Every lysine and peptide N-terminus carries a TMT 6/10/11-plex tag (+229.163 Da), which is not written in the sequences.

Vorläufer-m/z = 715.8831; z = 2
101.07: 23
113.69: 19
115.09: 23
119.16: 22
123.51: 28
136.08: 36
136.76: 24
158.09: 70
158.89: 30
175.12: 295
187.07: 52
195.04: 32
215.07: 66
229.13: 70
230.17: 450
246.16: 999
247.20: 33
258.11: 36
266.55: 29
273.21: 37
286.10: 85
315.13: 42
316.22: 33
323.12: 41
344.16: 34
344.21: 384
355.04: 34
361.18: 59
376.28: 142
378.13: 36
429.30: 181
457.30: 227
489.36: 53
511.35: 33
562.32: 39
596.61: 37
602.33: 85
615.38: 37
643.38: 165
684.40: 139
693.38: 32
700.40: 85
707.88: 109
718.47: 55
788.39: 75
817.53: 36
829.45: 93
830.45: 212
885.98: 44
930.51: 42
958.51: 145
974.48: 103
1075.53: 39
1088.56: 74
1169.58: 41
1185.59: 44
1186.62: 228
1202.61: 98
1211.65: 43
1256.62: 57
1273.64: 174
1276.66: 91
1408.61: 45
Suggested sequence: NIWGEQIDAR
Estimated probability: 99%
Could also be: n/a
Elemental formula: C60[13C]4H100N17[15N]O19; Calculated monoisotopic mass: 1429.7517 Da; Explained intensity: 59%; From protein: DnaJ homolog subfamily C member 10 (DNAJC10, A0A8C0TIY9); Residues: 758-767; Taxon: Canis lupus
Marked peaks: 101.07 [imm(Q)]; 158.09 [y1-NH3]; 175.12 [y1]; 187.07 [internal GE]; 229.13 [y2-NH3]; 230.17 [intact tag]; 246.16 [y2]; 258.11 [internal EQ]; 315.13 [internal GEQ]; 316.22 [a1]; 344.16 [y3-NH3]; 344.21 [b1]; 361.18 [y3]; 429.30 [a2]; 457.30 [b2]; 602.33 [y5]; 615.38 [a3]; 643.38 [b3]; 700.40 [b4]; 788.39 [y7]; 829.45 [b5]; 974.48 [y8]; 1185.59 [b8]

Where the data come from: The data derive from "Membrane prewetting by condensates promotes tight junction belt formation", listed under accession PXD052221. The sample derives from Canis lupus familiaris. Experimental condition: strain: MDCK-II. Protein digestion was performed with trypsin. The peptides were measured on Orbitrap Fusion Lumos.